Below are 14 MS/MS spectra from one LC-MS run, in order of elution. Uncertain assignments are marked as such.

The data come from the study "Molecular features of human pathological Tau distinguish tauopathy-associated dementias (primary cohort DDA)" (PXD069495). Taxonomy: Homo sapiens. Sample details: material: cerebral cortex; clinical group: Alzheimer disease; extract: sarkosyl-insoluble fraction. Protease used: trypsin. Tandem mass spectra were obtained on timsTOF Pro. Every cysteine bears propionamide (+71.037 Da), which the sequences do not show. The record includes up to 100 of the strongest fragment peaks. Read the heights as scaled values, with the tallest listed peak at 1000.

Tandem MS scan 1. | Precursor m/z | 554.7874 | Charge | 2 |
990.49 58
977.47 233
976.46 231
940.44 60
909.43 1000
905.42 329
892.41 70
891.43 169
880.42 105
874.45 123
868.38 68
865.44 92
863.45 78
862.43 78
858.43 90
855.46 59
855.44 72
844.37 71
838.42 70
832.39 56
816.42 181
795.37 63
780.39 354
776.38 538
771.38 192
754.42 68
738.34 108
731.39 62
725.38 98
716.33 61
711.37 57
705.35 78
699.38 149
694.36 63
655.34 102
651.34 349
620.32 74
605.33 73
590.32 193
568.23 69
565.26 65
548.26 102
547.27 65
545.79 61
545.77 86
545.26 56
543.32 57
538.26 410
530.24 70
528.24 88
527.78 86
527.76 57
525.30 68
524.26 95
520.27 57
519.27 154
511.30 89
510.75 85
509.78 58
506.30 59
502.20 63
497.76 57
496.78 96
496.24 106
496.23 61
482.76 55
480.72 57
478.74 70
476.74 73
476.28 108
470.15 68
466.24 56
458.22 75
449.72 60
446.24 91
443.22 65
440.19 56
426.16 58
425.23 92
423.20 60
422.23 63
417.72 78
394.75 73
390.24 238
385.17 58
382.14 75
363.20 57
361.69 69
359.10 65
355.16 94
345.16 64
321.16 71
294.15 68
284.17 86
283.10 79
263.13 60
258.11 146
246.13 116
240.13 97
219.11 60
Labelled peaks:
321.16	y2-NH3
458.22	b4
510.75	y8-NH3(2+)
519.27	y8(2+)
538.26	y4
545.79	parent-H2O(2+)
651.34	y5
771.38	b7
780.39	y6
891.43	y7-H2O
892.41	y7-NH3
909.43	y7
Top hit: AKEEIAEYR
Est. probability: 99%
Monoisotopic mass: 1107.5560 Da | Precursor error: +3.8 ppm | Backbone bonds with an ion: 6 of 8 | Order not fixed by the main ion series: A6-E7, Y8-R9

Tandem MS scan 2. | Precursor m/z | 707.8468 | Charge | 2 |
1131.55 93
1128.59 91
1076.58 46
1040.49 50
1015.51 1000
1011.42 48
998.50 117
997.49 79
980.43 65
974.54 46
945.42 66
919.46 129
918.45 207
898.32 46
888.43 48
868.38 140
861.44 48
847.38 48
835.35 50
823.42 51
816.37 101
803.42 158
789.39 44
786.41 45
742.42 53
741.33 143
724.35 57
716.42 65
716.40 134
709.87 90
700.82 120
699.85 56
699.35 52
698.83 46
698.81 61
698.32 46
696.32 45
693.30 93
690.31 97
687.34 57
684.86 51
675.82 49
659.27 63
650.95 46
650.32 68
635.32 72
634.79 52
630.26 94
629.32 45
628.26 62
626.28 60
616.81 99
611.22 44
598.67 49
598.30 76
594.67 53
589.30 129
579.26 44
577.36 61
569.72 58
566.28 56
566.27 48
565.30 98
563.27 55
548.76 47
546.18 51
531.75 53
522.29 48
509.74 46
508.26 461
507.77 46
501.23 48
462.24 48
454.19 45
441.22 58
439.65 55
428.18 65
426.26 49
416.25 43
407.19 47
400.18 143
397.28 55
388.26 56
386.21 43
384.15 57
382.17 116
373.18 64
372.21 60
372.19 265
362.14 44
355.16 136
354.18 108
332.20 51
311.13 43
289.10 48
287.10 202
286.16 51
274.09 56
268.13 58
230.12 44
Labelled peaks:
287.10	b4
372.19	a5
382.17	b5-H2O
388.26	y3
400.18	b5
428.18	int PN(+0.98)SQ
508.26	y9(2+)
698.83	parent-H2O(2+)
716.40	y6
786.41	y7-NH3
803.42	y7
918.45	y8
997.49	y9-H2O
1015.51	y9
1128.59	y10
Top hit: GGGDLPN(+0.98)SQEALQK
Est. probability: 90%
Monoisotopic mass: 1413.6736 Da | Precursor error: +3.9 ppm | Backbone bonds with an ion: 6 of 13 | Order not fixed by the main ion series: G1-D4, Q9-A11, L12-K14

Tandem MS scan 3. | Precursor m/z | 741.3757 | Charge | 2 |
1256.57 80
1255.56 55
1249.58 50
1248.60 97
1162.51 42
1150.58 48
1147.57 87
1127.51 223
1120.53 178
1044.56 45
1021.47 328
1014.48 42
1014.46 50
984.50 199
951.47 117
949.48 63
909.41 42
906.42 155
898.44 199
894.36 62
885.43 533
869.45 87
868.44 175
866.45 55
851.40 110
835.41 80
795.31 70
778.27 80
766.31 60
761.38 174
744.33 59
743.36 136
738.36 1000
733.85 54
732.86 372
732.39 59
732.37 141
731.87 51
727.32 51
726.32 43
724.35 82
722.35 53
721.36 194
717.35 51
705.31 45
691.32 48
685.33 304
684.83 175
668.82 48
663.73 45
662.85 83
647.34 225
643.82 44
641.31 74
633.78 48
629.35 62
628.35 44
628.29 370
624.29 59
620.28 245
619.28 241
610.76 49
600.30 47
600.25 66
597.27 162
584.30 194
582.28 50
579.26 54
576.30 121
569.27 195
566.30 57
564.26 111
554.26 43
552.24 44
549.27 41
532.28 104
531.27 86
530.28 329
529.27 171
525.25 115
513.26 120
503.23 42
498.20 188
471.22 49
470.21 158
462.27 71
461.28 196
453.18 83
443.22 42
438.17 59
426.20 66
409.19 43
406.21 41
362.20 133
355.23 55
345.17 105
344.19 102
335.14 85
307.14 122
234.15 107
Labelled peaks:
234.15	y2
344.19	y3-H2O
345.17	y3-NH3
355.23	b3
362.20	y3
438.17	int DHNA
461.28	y4
471.22	int LQND
564.26	y10(2+)
566.30	b5-H2O
576.30	y5
584.30	b5
619.28	y11-H2O(2+)
628.29	y11(2+)
647.34	y6
684.83	y12(2+)
721.36	b6
732.37	parent-H2O(2+)
732.86	parent-NH3(2+)
743.36	y7-H2O
761.38	y7
835.41	b7
898.44	y8
1021.47	b9
1120.53	b10
1127.51	y10
1248.60	b11
1255.56	y11
1256.57	y11+i
Top hit: LLQNDHNADVQSK
Est. probability: 99%
Monoisotopic mass: 1480.7270 Da | Precursor error: +6.6 ppm | Backbone bonds with an ion: 10 of 12 | Order not fixed by the main ion series: N4-D5, S12-K13

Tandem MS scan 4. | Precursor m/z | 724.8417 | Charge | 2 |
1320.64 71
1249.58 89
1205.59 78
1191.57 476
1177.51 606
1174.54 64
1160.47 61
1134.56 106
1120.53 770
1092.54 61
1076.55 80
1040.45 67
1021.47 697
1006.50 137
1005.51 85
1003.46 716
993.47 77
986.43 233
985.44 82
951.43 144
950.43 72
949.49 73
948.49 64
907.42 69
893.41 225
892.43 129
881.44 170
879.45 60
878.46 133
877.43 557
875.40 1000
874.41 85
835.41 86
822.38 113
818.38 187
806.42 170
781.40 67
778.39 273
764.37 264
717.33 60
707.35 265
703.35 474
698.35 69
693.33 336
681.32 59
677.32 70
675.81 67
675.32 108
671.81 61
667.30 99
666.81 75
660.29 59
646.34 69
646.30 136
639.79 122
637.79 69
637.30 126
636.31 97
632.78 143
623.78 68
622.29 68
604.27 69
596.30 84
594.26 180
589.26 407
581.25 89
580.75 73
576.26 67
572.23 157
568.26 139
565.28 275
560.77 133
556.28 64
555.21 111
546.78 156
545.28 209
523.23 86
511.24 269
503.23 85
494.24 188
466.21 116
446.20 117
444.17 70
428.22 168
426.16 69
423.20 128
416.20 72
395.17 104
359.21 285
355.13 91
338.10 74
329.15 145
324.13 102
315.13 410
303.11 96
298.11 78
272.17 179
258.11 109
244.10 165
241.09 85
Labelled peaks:
272.17	y2
359.21	y3
446.20	b4
545.28	y4
580.75	y10-NH3(2+)
581.25	y10-NH3(2+)+i
589.26	y10(2+)
646.34	y5
681.32	y12(2+)
703.35	y6
818.38	y7
875.40	y8
985.44	y9-H2O
986.43	y9-NH3
1003.46	y9
1160.47	b11-NH3
1177.51	b11
Top hit: SAICQGDGTWSPR
Est. probability: 99%
Monoisotopic mass: 1447.6514 Da | Precursor error: +12.0 ppm | Backbone bonds with an ion: 10 of 12 | Order not fixed by the main ion series: A2-I3, P12-R13

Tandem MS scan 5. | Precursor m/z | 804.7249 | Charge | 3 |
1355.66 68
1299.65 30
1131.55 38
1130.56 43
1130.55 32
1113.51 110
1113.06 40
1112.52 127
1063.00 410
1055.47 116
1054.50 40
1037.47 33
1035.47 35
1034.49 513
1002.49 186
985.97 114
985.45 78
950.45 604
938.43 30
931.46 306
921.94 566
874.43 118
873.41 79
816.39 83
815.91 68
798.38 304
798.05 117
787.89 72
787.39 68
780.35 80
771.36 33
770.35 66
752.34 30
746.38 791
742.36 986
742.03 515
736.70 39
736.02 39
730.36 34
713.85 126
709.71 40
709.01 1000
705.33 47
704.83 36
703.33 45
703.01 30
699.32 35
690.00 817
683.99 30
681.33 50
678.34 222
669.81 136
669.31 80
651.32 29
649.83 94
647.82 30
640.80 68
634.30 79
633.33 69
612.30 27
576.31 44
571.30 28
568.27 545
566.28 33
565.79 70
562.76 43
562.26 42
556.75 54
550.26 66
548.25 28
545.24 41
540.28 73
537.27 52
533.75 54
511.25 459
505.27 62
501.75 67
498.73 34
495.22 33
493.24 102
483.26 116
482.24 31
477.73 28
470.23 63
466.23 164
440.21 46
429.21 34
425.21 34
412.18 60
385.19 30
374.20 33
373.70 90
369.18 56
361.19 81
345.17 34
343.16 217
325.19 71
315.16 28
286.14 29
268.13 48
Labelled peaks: none
Top hit: unknown

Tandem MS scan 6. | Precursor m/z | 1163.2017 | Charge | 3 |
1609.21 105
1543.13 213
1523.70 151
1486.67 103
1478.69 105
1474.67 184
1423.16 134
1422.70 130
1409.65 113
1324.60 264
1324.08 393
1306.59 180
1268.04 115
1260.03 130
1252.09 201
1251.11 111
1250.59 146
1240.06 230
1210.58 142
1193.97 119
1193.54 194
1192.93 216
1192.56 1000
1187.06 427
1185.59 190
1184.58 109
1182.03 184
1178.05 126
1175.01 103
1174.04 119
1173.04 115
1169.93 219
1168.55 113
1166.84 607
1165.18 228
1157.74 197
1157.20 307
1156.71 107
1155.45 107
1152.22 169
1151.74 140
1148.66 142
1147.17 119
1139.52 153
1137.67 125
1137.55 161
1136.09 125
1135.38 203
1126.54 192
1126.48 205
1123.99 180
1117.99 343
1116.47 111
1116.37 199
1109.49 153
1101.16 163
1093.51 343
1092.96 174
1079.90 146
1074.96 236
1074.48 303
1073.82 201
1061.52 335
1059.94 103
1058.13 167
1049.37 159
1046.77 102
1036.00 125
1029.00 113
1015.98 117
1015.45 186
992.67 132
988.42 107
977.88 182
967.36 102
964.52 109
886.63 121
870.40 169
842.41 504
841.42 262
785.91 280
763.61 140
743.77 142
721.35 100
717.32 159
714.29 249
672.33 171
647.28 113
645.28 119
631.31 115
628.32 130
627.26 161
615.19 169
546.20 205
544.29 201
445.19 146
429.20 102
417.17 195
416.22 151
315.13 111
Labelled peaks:
416.22	y4
445.19	b4
544.29	y5
627.26	b6-H2O
645.28	b6
714.29	b7-H2O
841.42	y8
988.42	b9
1015.45	b18-H2O(2+)
1036.00	y20(2+)
1093.51	y21(2+)
1101.16	y30(3+)
1109.49	y11-NH3
1116.47	b10
1126.54	y11
1157.20	parent-H2O(3+)
1178.05	y22-NH3(2+)
1250.59	y23(2+)
1324.08	b24(2+)
1324.60	y13-NH3
1422.70	y14-H2O
1486.67	y27(2+)
Top hit: VSEEAESQQQWDTSKGEQVSQN(+0.98)GLPAEQGSPR
Est. probability: 85%
Monoisotopic mass: 3486.5771 Da | Precursor error: +1.8 ppm | Backbone bonds with an ion: 12 of 31 | Order not fixed by the main ion series: V1-S2, S7-Q9, T13-Q21, N22-L24, P25-E27, G29-R32

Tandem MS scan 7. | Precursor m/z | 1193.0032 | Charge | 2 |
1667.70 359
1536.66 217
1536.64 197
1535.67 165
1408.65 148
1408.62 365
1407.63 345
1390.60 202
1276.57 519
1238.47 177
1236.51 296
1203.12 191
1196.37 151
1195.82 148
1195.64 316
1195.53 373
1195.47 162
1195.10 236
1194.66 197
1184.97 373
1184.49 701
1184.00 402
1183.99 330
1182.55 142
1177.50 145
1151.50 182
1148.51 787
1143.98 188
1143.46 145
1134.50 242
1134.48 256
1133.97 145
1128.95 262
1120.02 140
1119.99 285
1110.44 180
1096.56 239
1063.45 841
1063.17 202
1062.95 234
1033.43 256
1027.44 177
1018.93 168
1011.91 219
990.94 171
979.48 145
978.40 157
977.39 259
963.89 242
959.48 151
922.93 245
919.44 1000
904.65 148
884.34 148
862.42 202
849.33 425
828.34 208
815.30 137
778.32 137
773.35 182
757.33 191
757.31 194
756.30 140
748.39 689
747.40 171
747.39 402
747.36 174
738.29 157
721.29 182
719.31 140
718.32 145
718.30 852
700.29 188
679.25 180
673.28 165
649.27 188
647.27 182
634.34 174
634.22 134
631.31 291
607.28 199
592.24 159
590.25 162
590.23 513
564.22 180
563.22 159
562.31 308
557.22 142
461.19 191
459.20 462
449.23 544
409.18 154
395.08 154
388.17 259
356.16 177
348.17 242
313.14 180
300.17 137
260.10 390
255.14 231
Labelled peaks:
255.14	y2
260.10	b2
313.14	b3-H2O
388.17	int QMQ
449.23	y4
459.20	b4
562.31	y5
590.25	b5
700.29	b6-H2O
718.30	b6
747.39	y8
849.33	b7
862.42	y9
919.44	y10
977.39	b8
1018.93	y20-NH3(2+)
1027.44	y20(2+)
1062.95	y21(2+)
1063.45	y21(2+)+i
1133.97	b22(2+)
1148.51	y13
1183.99	parent-NH3(2+)
1184.49	parent-NH3(2+)+i
1236.51	b10
1276.57	y14
1390.60	y15-NH3
1407.63	y15
1535.67	y16
1536.66	y16+i
Top hit: MQAQMQMQMQGGDGDGGALGHHV as its M+1 isotope
Est. probability: 85%
Monoisotopic mass: 2382.9926 Da | Backbone bonds with an ion: 16 of 22 | Order not fixed by the main ion series: M1-Q2, G11-D13, G16-A18, G20-H21

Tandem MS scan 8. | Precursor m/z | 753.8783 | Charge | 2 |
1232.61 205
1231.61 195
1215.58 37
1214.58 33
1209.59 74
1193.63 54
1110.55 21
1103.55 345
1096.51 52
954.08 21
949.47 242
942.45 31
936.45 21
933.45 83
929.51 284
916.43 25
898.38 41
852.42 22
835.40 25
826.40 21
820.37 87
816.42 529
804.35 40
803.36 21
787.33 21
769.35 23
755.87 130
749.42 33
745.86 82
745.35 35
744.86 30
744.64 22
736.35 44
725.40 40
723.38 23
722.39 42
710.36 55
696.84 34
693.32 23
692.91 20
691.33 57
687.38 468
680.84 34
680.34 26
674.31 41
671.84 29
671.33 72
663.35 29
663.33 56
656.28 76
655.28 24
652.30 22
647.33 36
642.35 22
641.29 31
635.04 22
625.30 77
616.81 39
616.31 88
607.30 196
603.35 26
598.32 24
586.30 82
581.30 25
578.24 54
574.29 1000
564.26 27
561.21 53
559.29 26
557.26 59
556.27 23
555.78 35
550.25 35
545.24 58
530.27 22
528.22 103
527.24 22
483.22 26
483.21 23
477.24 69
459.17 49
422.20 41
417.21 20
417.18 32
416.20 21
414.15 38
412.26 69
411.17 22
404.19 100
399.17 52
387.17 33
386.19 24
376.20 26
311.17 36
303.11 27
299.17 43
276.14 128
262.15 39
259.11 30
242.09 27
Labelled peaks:
259.11	b2-NH3
262.15	y2
276.14	b2
303.11	int QC
376.20	a3
386.19	b3-H2O
387.17	b3-NH3
399.17	int CLE-H2O
404.19	b3
416.20	int QCL
417.18	int CLE
477.24	y4
530.27	int CLEL
545.24	int QCLE
550.25	a4
556.27	y5-H2O
557.26	y5-NH3
561.21	b4-NH3
574.29	y5
578.24	b4
607.30	y10-H2O(2+)
616.31	y10(2+)
663.33	a5
671.33	y11-H2O(2+)
674.31	b5-NH3
680.34	y11(2+)
680.84	y11(2+)+i
687.38	y6
691.33	b5
744.86	parent-H2O(2+)
745.35	parent-NH3(2+)
816.42	y7
820.37	b6
916.43	b7-NH3
929.51	y8
933.45	b7
1103.55	y9
1214.58	y10-NH3
1215.58	y10-NH3+i
1231.61	y10
1232.61	y10+i
Top hit: FQQCLELPSQSR
Est. probability: 99%
Monoisotopic mass: 1505.7297 Da | Precursor error: +8.2 ppm | Backbone bonds with an ion: 9 of 11 | Order not fixed by the main ion series: S9-Q10, S11-R12

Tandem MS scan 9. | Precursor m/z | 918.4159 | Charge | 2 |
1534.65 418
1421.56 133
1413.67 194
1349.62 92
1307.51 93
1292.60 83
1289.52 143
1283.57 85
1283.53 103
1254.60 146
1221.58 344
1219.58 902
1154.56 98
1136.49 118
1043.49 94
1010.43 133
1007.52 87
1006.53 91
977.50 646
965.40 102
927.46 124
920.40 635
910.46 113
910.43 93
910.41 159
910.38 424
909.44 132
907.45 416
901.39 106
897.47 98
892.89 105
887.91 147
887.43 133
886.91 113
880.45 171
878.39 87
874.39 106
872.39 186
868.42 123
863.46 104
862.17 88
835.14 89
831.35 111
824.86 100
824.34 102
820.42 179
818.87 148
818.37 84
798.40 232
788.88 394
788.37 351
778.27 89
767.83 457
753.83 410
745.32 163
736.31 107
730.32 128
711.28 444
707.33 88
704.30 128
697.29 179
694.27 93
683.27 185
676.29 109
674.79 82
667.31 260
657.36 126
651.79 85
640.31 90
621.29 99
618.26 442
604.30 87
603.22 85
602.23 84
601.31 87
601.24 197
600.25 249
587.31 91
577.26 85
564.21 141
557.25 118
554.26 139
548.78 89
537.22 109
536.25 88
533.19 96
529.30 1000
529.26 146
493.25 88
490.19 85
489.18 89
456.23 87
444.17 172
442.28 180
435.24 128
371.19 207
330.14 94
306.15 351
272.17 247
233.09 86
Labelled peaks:
233.09	a2
529.30	y5
564.21	b5-H2O
657.36	y6
683.27	b6
788.37	y14(2+)
788.88	y14(2+)+i
820.42	y7
907.45	y8
1006.53	y9
1254.60	y11
1289.52	b11-H2O
1307.51	b11
Top hit: MEYGTTM(+15.99)VSYQPLGDK
Est. probability: 99%
Monoisotopic mass: 1834.8117 Da | Precursor error: +3.0 ppm | Backbone bonds with an ion: 8 of 15 | Order not fixed by the main ion series: M1-E2, Y3-T5, P12-K16

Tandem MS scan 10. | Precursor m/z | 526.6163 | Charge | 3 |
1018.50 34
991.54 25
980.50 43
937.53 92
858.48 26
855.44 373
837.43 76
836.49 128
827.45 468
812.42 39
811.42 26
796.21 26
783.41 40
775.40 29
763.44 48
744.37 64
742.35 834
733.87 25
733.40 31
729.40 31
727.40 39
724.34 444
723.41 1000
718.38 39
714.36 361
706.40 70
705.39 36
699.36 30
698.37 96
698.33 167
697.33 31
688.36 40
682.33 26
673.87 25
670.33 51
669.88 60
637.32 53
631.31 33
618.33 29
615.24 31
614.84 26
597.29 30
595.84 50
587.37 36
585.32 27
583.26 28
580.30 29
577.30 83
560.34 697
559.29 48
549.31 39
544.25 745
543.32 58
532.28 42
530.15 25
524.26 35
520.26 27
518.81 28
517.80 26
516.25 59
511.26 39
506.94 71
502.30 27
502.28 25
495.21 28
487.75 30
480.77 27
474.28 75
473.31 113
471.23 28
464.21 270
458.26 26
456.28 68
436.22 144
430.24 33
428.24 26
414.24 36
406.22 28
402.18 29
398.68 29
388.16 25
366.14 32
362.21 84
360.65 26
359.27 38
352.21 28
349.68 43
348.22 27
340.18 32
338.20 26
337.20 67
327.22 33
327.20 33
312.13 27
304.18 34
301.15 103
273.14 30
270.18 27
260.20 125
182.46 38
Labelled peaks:
260.20	y2
301.15	int SNV
304.18	int FR
327.20	int NVI
359.27	y3
414.24	int SNVI
456.28	y4-NH3
464.21	int YSNV
473.31	y4
502.28	int FRPT
516.25	a4
517.80	y9(2+)
543.32	y5-NH3
544.25	b4
560.34	y5
595.84	y10(2+)
705.39	y6-H2O
714.36	a6
723.41	y6
724.34	b6-H2O
742.35	b6
827.45	a7
836.49	y7
837.43	b7-H2O
855.44	b7
937.53	y8
1018.50	b8
Top hit: (-18.01)-EEFRPTIYSNVIK
Est. probability: 70%

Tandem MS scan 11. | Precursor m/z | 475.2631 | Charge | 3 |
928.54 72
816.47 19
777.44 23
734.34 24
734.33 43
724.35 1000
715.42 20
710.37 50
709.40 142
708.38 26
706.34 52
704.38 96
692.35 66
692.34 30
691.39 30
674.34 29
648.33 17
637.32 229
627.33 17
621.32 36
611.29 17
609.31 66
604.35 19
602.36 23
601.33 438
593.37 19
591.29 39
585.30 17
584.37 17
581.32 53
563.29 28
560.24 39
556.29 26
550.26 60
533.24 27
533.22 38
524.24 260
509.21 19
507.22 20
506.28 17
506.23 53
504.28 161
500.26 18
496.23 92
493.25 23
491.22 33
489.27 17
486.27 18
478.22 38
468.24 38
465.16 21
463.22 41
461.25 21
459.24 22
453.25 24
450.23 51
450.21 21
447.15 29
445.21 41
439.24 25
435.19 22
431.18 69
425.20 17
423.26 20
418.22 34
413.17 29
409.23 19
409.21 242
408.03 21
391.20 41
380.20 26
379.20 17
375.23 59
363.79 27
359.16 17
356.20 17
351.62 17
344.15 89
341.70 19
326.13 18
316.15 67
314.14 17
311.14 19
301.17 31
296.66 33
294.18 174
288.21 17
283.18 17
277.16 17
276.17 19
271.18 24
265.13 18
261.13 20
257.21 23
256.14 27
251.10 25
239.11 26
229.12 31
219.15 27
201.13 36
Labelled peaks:
271.18	y2-NH3
288.21	y2
301.17	y5(2+)
375.23	y3
453.25	int THIT
468.24	a4
478.22	b4-H2O
486.27	y4-H2O
496.23	b4
504.28	y4
601.33	y5
609.31	b5
692.35	b6-H2O
710.37	b6
928.54	y8
Top hit: AWTHITIPESLR
Est. probability: 99%
Monoisotopic mass: 1422.7619 Da | Precursor error: +3.9 ppm | Backbone bonds with an ion: 7 of 11 | Order not fixed by the main ion series: A1-H4, L11-R12

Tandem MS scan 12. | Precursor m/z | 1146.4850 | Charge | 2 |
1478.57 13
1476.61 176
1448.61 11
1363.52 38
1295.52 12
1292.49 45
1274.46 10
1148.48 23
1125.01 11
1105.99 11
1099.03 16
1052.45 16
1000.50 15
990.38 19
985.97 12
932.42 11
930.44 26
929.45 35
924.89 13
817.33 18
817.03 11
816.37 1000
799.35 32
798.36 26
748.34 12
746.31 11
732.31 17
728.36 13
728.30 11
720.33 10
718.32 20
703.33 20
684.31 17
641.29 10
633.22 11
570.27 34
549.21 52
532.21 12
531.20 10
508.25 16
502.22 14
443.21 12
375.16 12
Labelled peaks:
375.16	y4
532.21	b5
549.21	y5
570.27	int PGLCQ
718.32	a7
728.30	b7-H2O
746.31	b7
799.35	y8-NH3
816.37	y8
929.45	y9
990.38	b9
1000.50	y10
1274.46	b11-H2O
1292.49	b11
1363.52	b12
1448.61	a13
1476.61	b13
Top hit: TGACQDVDECQAIPGLCQGGN
Est. probability: 85%
Monoisotopic mass: 2290.9617 Da | Precursor error: -2.7 ppm | Backbone bonds with an ion: 8 of 20 | Order not fixed by the main ion series: T1-Q5, D6-V7, D8-E9, C10-Q11, P14-L16, Q18-N21

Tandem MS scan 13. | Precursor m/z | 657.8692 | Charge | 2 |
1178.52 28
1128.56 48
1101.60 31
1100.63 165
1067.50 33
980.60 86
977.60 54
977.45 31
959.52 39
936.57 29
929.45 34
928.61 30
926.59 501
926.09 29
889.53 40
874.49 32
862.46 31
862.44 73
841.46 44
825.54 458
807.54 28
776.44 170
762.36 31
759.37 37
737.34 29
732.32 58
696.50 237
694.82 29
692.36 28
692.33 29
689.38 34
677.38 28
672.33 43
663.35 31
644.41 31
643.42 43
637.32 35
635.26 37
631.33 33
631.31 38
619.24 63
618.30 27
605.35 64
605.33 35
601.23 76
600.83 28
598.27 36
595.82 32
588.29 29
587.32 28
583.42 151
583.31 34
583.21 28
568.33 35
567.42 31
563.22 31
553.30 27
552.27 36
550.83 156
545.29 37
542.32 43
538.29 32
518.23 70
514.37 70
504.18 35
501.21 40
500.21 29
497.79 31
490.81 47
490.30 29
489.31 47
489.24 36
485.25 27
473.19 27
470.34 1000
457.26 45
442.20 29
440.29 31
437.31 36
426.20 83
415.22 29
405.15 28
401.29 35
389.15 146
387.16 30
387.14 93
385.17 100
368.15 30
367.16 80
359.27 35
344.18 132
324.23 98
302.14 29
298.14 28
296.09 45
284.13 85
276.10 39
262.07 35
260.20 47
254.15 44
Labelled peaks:
260.20	y2
276.10	int CT
324.23	int LLP
344.18	int TEL
387.14	int CTE-H2O
389.15	b3
405.15	int CTE
437.31	int LLPL
457.26	int TELL
470.34	y4
518.23	int CTEL
550.83	y9(2+)
583.42	y5
601.23	b5-H2O
619.24	b5
696.50	y6
732.32	b6
807.54	y7-H2O
825.54	y7
926.59	y8
1100.63	y9
Top hit: DVCTELLPLIK
Est. probability: 99%
Monoisotopic mass: 1313.7265 Da | Precursor error: -2.0 ppm | Backbone bonds with an ion: 7 of 10 | Order not fixed by the main ion series: D1-V2, P8-L9, I10-K11

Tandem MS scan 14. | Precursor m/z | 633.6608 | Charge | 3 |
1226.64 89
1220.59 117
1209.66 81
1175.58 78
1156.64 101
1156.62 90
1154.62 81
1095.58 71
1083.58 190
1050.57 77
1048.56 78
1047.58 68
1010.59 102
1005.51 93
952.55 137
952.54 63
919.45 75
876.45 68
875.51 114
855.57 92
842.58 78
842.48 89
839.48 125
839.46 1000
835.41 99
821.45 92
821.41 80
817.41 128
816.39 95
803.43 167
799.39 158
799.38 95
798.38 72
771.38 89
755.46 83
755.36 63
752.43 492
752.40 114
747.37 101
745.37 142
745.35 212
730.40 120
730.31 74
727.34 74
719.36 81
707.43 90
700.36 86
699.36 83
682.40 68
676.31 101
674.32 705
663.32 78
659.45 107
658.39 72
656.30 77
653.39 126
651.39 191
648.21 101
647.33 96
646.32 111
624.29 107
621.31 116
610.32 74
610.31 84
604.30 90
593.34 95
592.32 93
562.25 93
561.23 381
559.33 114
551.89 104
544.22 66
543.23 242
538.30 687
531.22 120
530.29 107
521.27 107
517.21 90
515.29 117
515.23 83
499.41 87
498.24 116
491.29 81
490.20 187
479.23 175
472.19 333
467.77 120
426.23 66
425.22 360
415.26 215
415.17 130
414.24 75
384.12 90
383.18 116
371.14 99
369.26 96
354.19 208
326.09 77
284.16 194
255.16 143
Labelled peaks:
415.17	b4-H2O
415.26	int LSTI
425.22	y3
467.77	y8-H2O(2+)
472.19	b5-H2O
490.20	b5
521.27	y4-NH3
538.30	y4
543.23	b6-H2O
561.23	b6
646.32	a7
651.39	y5
656.30	b7-H2O
674.32	b7
727.34	b8-H2O
745.35	b8
752.43	y6
798.38	b9-H2O
816.39	b9
821.45	y7-H2O
839.46	y7
952.55	y8
1083.58	y9
1154.62	y10
Top hit: (+27.99)-AMTTGAIAAMLSTILYSR
Est. probability: 70%
Could also be: AMT(+27.99)TGAIAAMLSTILYSR 5%; AMTT(+27.99)GAIAAMLSTILYSR 5%
The doubt is over which residue is modified.